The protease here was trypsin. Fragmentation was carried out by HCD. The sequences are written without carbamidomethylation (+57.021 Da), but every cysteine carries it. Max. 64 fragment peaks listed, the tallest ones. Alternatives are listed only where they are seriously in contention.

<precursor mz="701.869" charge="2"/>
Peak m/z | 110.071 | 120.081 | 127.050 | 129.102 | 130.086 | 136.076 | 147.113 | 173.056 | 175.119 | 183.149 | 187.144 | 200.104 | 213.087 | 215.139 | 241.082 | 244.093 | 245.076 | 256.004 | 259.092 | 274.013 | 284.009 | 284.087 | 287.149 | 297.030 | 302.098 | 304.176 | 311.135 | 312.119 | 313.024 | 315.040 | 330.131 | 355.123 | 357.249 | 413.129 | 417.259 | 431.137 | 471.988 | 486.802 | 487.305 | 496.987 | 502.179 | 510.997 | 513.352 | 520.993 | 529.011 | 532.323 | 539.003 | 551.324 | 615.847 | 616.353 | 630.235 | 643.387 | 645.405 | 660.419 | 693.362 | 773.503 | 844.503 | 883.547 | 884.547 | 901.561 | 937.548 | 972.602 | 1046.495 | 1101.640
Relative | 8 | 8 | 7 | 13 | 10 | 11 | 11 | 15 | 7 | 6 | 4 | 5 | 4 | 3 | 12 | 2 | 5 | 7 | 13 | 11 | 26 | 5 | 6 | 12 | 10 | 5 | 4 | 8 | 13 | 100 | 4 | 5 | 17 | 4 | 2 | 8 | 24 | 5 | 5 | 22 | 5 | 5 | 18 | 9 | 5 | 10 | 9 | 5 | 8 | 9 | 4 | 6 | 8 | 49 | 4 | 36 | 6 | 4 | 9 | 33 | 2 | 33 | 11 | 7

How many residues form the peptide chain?
Its length is 12 residues.

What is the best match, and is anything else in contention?
GN[Deamidated]EEAQIFRPLK [99%]

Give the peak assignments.
imm. F 120.081
y1-H2O 129.102
y1-NH3 130.086
y1 147.113
b2 173.056
int. AQ 200.104
int. EE-H2O 241.082
int. N[Deamidated]E 245.076
int. EE 259.092
b3-H2O 284.087
b3 302.098
int. FR 304.176
int. EEA-H2O 312.119
int. EEA 330.131
y3 357.249
b4-H2O 413.129
int. IFR 417.259
b4 431.137
y8²⁺ 486.802
y8²⁺ iso1 487.305
b5 502.179
y4 513.352
y9²⁺ 551.324
y10²⁺ 615.847
y10²⁺ iso1 616.353
b6 630.235
y5-NH3 643.387
y5 660.419
p-NH3²⁺ 693.362
y6 773.503
y7 901.561
y8 972.602
b9 1046.495
y9 1101.640

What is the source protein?
116 kDa U5 small nuclear ribonucleoprotein component (EFTUD2, Q15029), residues 570 to 581.

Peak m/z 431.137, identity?
m/z 431.137, ion b4, the first 4 residues (GNEE), charge 1+.

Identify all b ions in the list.
b2, b3, b4, b5, b6 and b9.

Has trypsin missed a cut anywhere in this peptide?
Zero missed sites.